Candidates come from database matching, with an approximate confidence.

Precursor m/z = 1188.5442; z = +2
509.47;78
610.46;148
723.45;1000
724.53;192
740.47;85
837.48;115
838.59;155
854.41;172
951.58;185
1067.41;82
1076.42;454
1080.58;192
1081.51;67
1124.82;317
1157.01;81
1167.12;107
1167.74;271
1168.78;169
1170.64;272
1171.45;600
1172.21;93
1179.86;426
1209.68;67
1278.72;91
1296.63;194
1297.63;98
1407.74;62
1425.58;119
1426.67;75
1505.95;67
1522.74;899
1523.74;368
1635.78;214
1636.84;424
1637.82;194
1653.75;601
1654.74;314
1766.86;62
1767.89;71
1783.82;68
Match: KP(ox)GM(ox)FFNPEESELDLTYGNR [70%]
Labelled peaks: 509.47 [y4] | 610.46 [y5] | 723.45 [y6] | 838.59 [y7] | 1167.74 [y10] | 1522.74 [y13] | 1636.84 [y14] | 1783.82 [y15] | 1124.82 [y19(2+)] | 740.47 [b6] | 854.41 [b7] | 1209.68 [b10] | 1653.75 [b14] | 837.48 [b7-NH3] | 1635.78 [b14-H2O] | 951.58 [y8 or b8] | 1080.58 [b9 or y9] | 1278.72 [y11-H2O or b11-H2O] | 1296.63 [y11 or b11] | 1425.58 [b12 or y12] | 1179.86 [prec-H2O(2+)] | 724.53 [y6 isotope] | 1168.78 [y10 isotope] | 1523.74 [y13 isotope] | 1637.82 [y14 isotope] | 1654.74 [b14 isotope]

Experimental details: In terms of species, the sample is from Homo sapiens. Experimental condition: strain: HEK293T; material: Flag-immunopurified G6PD from cells; genotype: G6PD site-specific acetyl-lysine K432; extract: in-gel trypsin digest of G6PD band. Digestion protease: trypsin. Instrument: LTQ Orbitrap; fragmentation: CID. Fragment masses are of low resolution, good to about 0.5 m/z.